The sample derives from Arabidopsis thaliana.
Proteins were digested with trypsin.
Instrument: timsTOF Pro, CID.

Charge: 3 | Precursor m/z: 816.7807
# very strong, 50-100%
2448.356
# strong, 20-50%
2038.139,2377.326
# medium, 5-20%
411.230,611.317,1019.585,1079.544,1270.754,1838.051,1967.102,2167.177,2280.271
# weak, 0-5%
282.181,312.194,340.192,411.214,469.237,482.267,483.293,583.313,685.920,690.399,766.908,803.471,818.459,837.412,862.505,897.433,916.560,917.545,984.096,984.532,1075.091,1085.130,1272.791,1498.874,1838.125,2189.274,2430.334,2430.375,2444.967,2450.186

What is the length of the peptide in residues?
It has 22 residues.

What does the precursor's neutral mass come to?
2447.320 Da. Working: subtract the proton mass 1.00728 from the m/z, then multiply by 3.

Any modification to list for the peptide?
No, none to report.

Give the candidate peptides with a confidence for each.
{"APIEAEPELEVPKELISQSQLK": "99%"}

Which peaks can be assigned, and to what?
2448.356 (prec), 2377.326 (y21), 2038.139 (y18), 1838.051 (y16), 2167.177 (y19), 1967.102 (y17), 1270.754 (y11), 2280.271 (y20), 411.230 (b4), 1079.544 (b10), 611.317 (b6), 803.471 (y7), 1498.874 (y13), 340.192 (internal-PIE), 1075.091 (y19-H2O++), 482.267 (b5), 469.237 (internal-EPEL), 837.412 (b8), 766.908 (b14++), 916.560 (y8)

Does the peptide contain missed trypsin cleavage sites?
1 left uncut: after K13.

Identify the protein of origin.
Stromal processing peptidase, chloroplastic (SPP, Q9FIH8), residues 713 to 734 (shared; other genes: 3).

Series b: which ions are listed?
b4, b5, b6, b8, b10 and b14.

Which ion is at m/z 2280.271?
Identity of m/z 2280.271: y20 - the last 20 residues (IEAEPELEVPKELISQSQLK), charge 1+.